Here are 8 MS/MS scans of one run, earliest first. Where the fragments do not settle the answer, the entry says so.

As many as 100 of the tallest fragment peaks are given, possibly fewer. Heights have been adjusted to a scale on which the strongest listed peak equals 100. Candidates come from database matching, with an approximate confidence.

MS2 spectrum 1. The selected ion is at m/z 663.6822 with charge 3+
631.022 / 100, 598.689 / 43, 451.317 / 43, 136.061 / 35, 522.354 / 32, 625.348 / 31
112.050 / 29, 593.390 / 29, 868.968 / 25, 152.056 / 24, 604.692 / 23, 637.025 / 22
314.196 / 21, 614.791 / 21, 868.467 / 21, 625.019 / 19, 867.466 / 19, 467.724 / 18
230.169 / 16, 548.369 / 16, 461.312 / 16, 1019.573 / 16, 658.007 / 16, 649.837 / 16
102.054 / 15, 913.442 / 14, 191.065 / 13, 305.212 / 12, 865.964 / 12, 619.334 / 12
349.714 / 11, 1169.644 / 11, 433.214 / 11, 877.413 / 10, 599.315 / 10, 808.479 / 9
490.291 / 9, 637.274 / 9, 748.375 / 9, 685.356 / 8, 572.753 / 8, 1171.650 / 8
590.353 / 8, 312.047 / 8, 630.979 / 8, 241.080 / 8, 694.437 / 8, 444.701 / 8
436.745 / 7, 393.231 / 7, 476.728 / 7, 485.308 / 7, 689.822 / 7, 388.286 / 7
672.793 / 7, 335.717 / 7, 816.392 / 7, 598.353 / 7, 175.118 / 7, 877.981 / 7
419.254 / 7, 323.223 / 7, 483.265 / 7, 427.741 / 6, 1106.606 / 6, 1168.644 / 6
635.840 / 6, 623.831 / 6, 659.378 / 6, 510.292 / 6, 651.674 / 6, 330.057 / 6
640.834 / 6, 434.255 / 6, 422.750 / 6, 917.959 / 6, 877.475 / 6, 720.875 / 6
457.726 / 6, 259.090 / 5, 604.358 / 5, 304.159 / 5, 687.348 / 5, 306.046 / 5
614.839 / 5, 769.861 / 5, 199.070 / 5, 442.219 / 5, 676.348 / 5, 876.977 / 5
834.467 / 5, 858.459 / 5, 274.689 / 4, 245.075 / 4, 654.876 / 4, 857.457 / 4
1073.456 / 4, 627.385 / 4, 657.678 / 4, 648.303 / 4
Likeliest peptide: [TMTpro]-RPS[Phospho]ASSPNNTAAK[TMTpro]
Certainty: confident
Calculated mass: 1988.0337 Da | Precursor mass error: -4.5 ppm | Intensity explained: 36% | Cleavages seen: 8 of 12
Fragment assignments:
mz,ion
305.212,whole tag
314.196,b3-H3PO4²⁺
349.714,b4-H3PO4²⁺
393.231,b5-H3PO4²⁺
433.214,b5-H2O²⁺
436.745,b6-H3PO4²⁺
442.219,b5²⁺
451.317,y1
461.312,b1
476.728,b6-H2O²⁺
510.292,y7²⁺
522.354,y2
593.390,y3
599.315,b9-H3PO4²⁺
623.831,y10-H2O²⁺
627.385,b3-H3PO4
631.022,precursor-H3PO4³⁺
648.303,b9²⁺
649.837,b10-H3PO4²⁺
657.678,precursor-H2O³⁺
658.007,precursor-NH3³⁺
685.356,b11-H3PO4²⁺
689.822,b10-H2O²⁺
694.437,y4
720.875,b12-H3PO4²⁺
769.861,b12²⁺
808.479,y5
1019.573,y7
1106.606,y8

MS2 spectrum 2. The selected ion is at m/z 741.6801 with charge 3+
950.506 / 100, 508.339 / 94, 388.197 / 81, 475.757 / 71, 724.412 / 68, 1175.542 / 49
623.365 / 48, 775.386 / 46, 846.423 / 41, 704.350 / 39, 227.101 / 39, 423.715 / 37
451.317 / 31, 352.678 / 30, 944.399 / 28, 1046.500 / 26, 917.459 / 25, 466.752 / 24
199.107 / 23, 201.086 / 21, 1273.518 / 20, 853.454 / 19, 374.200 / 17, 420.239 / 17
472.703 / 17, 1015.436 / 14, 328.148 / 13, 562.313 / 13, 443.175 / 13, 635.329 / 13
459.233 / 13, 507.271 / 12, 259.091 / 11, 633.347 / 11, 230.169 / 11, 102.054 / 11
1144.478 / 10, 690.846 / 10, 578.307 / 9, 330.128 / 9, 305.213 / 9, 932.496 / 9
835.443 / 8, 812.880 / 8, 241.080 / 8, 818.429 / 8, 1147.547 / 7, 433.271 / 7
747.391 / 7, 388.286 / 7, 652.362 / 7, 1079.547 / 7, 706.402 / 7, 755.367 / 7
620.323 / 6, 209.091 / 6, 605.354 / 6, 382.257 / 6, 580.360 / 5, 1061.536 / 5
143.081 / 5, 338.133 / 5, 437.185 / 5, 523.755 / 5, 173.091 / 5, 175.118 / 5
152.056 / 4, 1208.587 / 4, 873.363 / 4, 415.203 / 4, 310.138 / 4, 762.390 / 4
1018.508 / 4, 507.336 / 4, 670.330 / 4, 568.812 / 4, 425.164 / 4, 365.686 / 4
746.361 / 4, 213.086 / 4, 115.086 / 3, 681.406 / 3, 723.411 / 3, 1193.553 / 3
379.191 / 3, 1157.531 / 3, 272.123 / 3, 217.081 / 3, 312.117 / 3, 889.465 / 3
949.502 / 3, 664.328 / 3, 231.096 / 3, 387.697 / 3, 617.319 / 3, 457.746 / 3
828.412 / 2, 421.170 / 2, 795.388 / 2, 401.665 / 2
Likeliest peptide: [TMTpro]-DSQS[Phospho]AAAEEPETDGK[TMTpro]
Certainty: confident
Calculated mass: 2222.0237 Da | Precursor mass error: -2.3 ppm | Intensity explained: 71% | Cleavages seen: 13 of 14
Fragment assignments:
mz,ion
102.054,imm. E
115.086,int AA-CO
143.081,int AA
173.091,int AE-CO
199.107,int EP-CO
201.086,int AE
209.091,int EP-H2O
213.086,int ET-H2O
217.081,int TD
227.101,int EP
231.096,int ET
241.080,int EE-H2O
259.091,int EE
272.123,int AAE
305.213,whole tag
310.138,int PET-H2O
312.117,int AEE-H2O
328.148,int PET
330.128,int AEE
420.239,b1
443.175,int PETD
451.317,y1
466.752,y6-H2O²⁺
475.757,y6²⁺
507.271,b2
508.339,y2
605.354,y3-H2O
617.319,b3-H2O
623.365,y3
635.329,b3
704.350,b4-H3PO4
706.402,y4-H2O
724.412,y4
775.386,b5-H3PO4
835.443,y5-H2O
846.423,b6-H3PO4
853.454,y5
873.363,b5
917.459,b7-H3PO4
932.496,y6-H2O
944.399,b6
950.506,y6
1015.436,b7
1046.500,b8-H3PO4
1061.536,y7-H2O
1079.547,y7
1144.478,b8
1175.542,b9-H3PO4
1208.587,y8
1273.518,b9

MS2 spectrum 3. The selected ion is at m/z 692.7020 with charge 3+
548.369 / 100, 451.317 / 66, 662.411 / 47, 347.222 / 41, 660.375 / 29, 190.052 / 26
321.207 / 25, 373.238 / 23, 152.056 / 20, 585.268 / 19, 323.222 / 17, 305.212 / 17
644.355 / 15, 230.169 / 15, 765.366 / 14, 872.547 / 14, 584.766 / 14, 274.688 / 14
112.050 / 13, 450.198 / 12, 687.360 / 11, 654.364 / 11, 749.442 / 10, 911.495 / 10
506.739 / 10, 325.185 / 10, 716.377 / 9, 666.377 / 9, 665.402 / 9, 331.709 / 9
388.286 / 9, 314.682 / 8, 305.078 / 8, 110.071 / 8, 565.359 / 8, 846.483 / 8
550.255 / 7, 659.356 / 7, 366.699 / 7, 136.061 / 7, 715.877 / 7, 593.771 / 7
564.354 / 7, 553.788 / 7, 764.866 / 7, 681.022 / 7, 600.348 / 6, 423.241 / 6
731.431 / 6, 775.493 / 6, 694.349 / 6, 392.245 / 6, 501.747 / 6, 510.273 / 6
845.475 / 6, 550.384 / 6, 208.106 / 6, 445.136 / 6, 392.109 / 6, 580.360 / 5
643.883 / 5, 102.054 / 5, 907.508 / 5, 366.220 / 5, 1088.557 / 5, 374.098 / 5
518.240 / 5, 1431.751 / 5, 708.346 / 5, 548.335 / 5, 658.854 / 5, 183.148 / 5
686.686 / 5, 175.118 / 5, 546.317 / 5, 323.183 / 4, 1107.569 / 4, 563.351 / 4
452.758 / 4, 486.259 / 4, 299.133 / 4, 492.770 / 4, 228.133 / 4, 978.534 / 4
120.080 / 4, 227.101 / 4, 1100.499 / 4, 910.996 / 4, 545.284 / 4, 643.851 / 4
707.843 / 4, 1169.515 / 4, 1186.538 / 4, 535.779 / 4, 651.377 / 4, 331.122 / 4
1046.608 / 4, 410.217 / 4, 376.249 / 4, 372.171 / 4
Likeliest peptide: [TMTpro]-RDS[Phospho]SSLSSPLNPK[TMTpro]
Certainty: probable
Calculated mass: 2075.0909 Da | Precursor mass error: -3.3 ppm | Intensity explained: 40% | Cleavages seen: 7 of 12
Fragment assignments:
mz,ion
274.688,y2²⁺
305.212,whole tag
323.183,b3-H3PO4²⁺
325.185,int PLN
331.709,y3²⁺
366.699,b4-H3PO4²⁺
372.171,b3²⁺
410.217,b5-H3PO4²⁺
450.198,b5-H2O²⁺
451.317,y1
506.739,b6-H2O²⁺
510.273,b7-H3PO4²⁺
548.369,y2
550.255,b7-H2O²⁺
553.788,b8-H3PO4²⁺
593.771,b8-H2O²⁺
658.854,b10-H3PO4²⁺
659.356,b10-H3PO4²⁺ isotope
662.411,y3
707.843,b10²⁺
708.346,b10²⁺ isotope
715.877,b11-H3PO4²⁺
716.377,b11-H3PO4²⁺ isotope
764.866,b11²⁺
775.493,y4
872.547,y5
1046.608,y7
1186.538,b8-H2O

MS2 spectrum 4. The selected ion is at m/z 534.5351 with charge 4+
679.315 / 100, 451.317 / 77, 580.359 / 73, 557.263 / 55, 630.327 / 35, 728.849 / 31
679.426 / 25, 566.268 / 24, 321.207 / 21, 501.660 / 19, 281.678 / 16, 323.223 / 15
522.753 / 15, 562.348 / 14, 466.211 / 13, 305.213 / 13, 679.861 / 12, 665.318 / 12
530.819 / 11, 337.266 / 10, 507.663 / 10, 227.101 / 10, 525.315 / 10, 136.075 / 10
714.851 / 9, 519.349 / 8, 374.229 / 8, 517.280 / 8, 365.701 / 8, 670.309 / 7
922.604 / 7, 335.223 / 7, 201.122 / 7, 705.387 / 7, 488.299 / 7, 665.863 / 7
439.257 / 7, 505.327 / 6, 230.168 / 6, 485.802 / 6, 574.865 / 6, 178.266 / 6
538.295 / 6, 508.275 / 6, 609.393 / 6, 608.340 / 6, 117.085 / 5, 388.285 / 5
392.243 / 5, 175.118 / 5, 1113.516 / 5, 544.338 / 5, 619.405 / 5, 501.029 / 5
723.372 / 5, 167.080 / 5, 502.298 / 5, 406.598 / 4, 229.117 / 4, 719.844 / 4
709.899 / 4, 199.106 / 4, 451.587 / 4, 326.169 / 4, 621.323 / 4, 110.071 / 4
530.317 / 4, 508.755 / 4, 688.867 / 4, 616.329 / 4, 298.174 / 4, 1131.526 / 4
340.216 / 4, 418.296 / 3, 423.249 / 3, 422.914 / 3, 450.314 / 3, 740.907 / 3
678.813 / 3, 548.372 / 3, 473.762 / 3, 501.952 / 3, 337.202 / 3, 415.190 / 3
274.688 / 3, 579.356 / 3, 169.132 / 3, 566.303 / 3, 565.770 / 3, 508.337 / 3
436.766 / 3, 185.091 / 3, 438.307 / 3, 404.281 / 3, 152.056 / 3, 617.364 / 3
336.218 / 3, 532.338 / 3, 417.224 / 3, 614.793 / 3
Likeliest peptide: [TMTpro]-RSSS[Phospho]ELSPEVVEK[TMTpro]
Certainty: possible
Other contenders: [TMTpro]-RSS[Phospho]SELSPEVVEK[TMTpro], unlikely; [TMTpro]-RS[Phospho]SSELSPEVVEK[TMTpro], unlikely
The peaks do not settle the modification site.
Fragment assignments for the leading candidate:
mz,ion
167.080,int SP-H2O
185.091,int SP
199.106,int PE-CO
201.122,int LS
227.101,int PE
229.117,int EV
281.678,y2-H2O²⁺
298.174,int LSP
305.213,whole tag
326.169,int PEV
340.216,y3²⁺
417.224,b5-H3PO4²⁺
451.317,y1
466.211,b5²⁺
473.762,b6-H3PO4²⁺
517.280,b7-H3PO4²⁺
522.753,b6²⁺
557.263,b7-H2O²⁺
562.348,y2-H2O
566.268,b7²⁺
580.359,y2
614.793,b8²⁺
617.364,b3-H2O
630.327,b9-H3PO4²⁺
670.309,b9-H2O²⁺
679.315,b9²⁺
679.426,y3
679.861,b10-H3PO4²⁺
719.844,b10-H2O²⁺
728.849,b10²⁺
1113.516,b7-H2O
1131.526,b7

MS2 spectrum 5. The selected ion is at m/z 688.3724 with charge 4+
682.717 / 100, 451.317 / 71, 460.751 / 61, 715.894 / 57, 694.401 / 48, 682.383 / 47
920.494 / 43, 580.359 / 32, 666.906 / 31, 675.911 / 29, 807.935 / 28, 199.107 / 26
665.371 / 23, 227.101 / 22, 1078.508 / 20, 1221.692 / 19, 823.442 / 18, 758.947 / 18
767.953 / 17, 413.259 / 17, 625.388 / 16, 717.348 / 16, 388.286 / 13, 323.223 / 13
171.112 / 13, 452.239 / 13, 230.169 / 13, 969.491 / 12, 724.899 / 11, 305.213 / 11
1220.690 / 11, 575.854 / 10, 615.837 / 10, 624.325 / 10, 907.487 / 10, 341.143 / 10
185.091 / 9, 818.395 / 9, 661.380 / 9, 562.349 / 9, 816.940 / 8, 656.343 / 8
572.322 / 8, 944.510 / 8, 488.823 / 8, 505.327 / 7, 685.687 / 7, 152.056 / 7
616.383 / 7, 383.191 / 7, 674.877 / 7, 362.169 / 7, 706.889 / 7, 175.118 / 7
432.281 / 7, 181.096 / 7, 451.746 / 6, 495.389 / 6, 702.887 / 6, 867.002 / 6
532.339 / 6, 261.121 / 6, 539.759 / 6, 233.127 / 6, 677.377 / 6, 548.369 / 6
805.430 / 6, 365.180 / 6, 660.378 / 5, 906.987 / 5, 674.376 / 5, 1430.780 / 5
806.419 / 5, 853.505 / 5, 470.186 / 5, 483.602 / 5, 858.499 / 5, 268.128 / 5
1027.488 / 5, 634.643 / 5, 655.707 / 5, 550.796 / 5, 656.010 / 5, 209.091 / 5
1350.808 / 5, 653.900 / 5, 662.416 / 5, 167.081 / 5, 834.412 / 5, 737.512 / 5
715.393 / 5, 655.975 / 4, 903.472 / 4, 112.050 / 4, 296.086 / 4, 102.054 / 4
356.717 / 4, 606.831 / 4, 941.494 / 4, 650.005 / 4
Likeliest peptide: [TMTpro]-K[TMTpro]GS[Phospho]LSSVTPSPTPENEK[TMTpro]
Certainty: probable
Calculated mass: 2749.4721 Da | Precursor mass error: -4.2 ppm | Intensity explained: 58% | Cleavages seen: 9 of 16
Fragment assignments:
mz,ion
102.054,imm. E
167.081,int PS-H2O
171.112,int TP-CO
181.096,int TP-H2O
185.091,int PS
199.107,int TP
209.091,int PE-H2O
227.101,int PE
305.213,whole tag
341.143,int PEN
383.191,int TPSP
432.281,b3-H3PO4²⁺
451.317,y1
451.746,y5-H2O²⁺
452.239,y5-NH3²⁺
460.751,y5²⁺
470.186,int PENE
488.823,b4-H3PO4²⁺
532.339,b5-H3PO4²⁺
550.796,y7-H2O²⁺
562.349,y2-H2O
572.322,b5-H2O²⁺
575.854,b6-H3PO4²⁺
580.359,y2
615.837,b6-H2O²⁺
625.388,b7-H3PO4²⁺
665.371,b7-H2O²⁺
674.376,b7²⁺
674.877,b7²⁺ isotope
675.911,b8-H3PO4²⁺
677.377,y3-NH3
694.401,y3
715.894,b8-H2O²⁺
724.899,b8²⁺
737.512,b1
767.953,b10-H3PO4²⁺
805.430,y4-H2O
806.419,y4-NH3
807.935,b10-H2O²⁺
816.940,b10²⁺
823.442,y4
867.002,b12-H3PO4²⁺
903.472,y5-NH3
906.987,b12-H2O²⁺
907.487,b12-H2O²⁺ isotope
920.494,y5
944.510,b3-NH3
1350.808,b8-H3PO4
1430.780,b8-H2O

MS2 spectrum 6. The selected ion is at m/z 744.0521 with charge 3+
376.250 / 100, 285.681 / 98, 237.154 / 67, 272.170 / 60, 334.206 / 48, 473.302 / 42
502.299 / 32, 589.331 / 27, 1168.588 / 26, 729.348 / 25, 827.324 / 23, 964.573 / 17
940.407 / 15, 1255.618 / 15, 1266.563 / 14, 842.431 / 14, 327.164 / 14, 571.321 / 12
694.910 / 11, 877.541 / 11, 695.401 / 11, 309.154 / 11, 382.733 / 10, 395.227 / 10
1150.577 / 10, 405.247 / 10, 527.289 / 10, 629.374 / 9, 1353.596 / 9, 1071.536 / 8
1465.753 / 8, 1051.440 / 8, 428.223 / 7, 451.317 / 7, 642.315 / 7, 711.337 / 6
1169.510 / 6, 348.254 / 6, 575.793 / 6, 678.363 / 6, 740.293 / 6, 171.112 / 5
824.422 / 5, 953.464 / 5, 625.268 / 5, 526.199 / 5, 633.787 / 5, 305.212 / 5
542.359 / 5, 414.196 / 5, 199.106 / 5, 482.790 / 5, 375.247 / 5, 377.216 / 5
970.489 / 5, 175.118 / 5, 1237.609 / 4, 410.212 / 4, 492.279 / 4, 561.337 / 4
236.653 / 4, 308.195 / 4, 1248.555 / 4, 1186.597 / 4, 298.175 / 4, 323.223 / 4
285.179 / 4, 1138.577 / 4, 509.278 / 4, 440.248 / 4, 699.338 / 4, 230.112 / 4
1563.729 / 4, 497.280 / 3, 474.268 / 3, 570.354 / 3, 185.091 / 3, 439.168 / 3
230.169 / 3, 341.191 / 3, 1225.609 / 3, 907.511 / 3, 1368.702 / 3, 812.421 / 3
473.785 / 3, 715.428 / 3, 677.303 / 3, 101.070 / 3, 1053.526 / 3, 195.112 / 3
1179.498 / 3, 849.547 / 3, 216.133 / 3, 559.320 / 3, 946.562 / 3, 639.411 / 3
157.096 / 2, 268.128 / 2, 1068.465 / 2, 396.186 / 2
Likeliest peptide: [TMTpro]-APPPPISPTQLSDVSS[Phospho]PR
Certainty: confident
Calculated mass: 2229.1367 Da | Precursor mass error: -1.0 ppm | Intensity explained: 61% | Cleavages seen: 16 of 17
Fragment assignments:
mz,ion
101.070,imm. Q
157.096,int SP-CO
171.112,int PT-CO
175.118,y1
185.091,int SP
195.112,int PP
199.106,int PT
230.112,int TQ
272.170,y2
298.175,int PIS
305.212,whole tag
308.195,int PPI
309.154,int PTQ-H2O
327.164,int PTQ
341.191,y3-H3PO4
348.254,a1
376.250,b1
395.227,int PPIS
405.247,int PPPI
414.196,int SPTQ
428.223,y4-H3PO4
439.168,y3
440.248,int PTQL
473.302,b2
492.279,int PPPIS
502.299,int PPPPI
526.199,y4
527.289,y5-H3PO4
542.359,a3
570.354,b3
589.331,int PPPPIS
625.268,y5
633.787,y11²⁺
642.315,y6-H3PO4
677.303,y12²⁺
729.348,y7-H3PO4
740.293,y6
827.324,y7
842.431,y8-H3PO4
849.547,a6
877.541,b6
940.407,y8
946.562,b7-H2O
964.573,b7
970.489,y9-H3PO4
1051.440,y9-NH3
1068.465,y9
1071.536,y10-H3PO4
1168.588,y11-H3PO4
1169.510,y10
1248.555,y11-H2O
1255.618,y12-H3PO4
1266.563,y11
1353.596,y12
1368.702,y13-H3PO4
1465.753,y14-H3PO4
1563.729,y14

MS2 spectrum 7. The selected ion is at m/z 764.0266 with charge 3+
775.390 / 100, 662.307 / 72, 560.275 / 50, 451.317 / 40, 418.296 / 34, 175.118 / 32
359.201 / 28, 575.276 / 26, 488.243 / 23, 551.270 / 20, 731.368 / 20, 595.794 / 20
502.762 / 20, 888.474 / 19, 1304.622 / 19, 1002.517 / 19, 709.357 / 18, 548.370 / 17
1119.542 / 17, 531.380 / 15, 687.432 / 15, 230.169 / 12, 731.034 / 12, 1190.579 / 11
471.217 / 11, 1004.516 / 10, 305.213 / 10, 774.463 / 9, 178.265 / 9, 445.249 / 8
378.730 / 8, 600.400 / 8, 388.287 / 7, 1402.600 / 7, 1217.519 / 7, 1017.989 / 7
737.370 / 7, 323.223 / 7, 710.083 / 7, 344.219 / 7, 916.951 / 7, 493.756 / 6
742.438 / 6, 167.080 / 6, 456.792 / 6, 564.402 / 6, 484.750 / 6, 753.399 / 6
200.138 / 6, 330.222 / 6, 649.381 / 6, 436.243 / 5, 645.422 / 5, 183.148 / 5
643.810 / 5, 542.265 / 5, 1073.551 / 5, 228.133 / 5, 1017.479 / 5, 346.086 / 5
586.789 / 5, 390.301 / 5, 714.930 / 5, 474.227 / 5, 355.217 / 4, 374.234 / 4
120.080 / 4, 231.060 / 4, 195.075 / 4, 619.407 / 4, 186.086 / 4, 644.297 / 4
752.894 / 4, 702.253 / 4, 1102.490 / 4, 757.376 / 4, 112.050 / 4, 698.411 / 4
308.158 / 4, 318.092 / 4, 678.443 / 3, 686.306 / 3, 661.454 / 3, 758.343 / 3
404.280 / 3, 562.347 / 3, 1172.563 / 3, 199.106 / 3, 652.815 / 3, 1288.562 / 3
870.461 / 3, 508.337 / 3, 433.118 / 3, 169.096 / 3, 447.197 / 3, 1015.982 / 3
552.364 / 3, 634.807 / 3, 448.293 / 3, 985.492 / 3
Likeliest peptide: [TMTpro]-LLS[Phospho]SSDDDANILSSPTDR
Certainty: likely
Other contenders: [TMTpro]-LLSS[Phospho]SDDDANILSSPTDR, unlikely
The peaks do not settle the modification site.
Fragment assignments for the leading candidate:
mz,ion
175.118,y1
186.086,int AN
199.106,int PT
200.138,int NI-CO
228.133,int NI
231.060,int DD
305.213,whole tag
318.092,int SDD
346.086,int DDD
390.301,a1
418.296,b1
433.118,int SDDD
471.217,y4-NH3
488.243,y4
531.380,b2
575.276,y5
600.400,b3-H3PO4
644.297,y6-H2O
662.307,y6
687.432,b4-H3PO4
731.368,precursor-H3PO4³⁺
757.376,y7-H2O
774.463,b5-H3PO4
775.390,y7
870.461,y8-H2O
888.474,y8
985.492,y9-NH3
1002.517,y9
1004.516,b7-H3PO4
1073.551,y10
1102.490,b7
1119.542,b8-H3PO4
1190.579,b9-H3PO4
1217.519,b8
1288.562,b9
1304.622,b10-H3PO4
1402.600,b10

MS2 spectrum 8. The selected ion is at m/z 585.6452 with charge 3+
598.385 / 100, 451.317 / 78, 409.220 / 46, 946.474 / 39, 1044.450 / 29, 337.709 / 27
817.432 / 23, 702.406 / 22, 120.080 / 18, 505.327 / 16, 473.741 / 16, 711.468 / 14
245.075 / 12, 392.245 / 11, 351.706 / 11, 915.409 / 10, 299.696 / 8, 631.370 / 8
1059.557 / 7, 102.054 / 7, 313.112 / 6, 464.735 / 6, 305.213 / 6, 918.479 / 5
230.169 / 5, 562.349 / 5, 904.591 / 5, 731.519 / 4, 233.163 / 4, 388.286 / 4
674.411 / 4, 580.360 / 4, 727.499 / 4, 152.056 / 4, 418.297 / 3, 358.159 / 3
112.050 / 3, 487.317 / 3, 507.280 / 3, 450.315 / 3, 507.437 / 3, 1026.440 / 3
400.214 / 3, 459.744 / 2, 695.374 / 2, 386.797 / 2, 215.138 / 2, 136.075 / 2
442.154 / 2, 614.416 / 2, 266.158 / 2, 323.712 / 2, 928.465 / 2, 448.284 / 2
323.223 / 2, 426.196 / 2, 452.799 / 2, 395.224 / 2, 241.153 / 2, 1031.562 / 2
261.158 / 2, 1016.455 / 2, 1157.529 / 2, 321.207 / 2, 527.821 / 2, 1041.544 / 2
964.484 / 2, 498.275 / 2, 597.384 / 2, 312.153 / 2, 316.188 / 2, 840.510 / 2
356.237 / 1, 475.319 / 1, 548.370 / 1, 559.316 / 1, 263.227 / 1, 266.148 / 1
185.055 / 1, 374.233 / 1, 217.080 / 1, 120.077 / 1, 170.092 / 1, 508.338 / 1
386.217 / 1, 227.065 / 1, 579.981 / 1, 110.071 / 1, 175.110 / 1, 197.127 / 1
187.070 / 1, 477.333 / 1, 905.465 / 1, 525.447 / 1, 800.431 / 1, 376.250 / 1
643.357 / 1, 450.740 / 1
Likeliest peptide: [TMTpro]-SLGS[Phospho]ADELFK[TMTpro]
Certainty: confident
Calculated mass: 1753.9149 Da | Precursor mass error: -0.6 ppm | Intensity explained: 65% | Cleavages seen: 7 of 9
Fragment assignments:
mz,ion
102.054,imm. E
120.080,imm. F
187.070,int AD
217.080,int DE-CO
227.065,int DE-H2O
233.163,int LF-CO
245.075,int DE
261.158,int LF
299.696,y2²⁺
305.213,whole tag
356.237,y3²⁺
358.159,int DEL
392.245,b1
451.317,y1
477.333,a2
487.317,b2-H2O
505.327,b2
562.349,b3
598.385,y2
631.370,b4-H3PO4
702.406,b5-H3PO4
711.468,y3
817.432,b6-H3PO4
840.510,y4
915.409,b6
946.474,b7-H3PO4
1016.455,a7
1026.440,b7-H2O
1044.450,b7
1059.557,b8-H3PO4
1157.529,b8

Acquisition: Sample details: fraction: 1. The digestion used trypsin. Method used for fragmentation: HCD.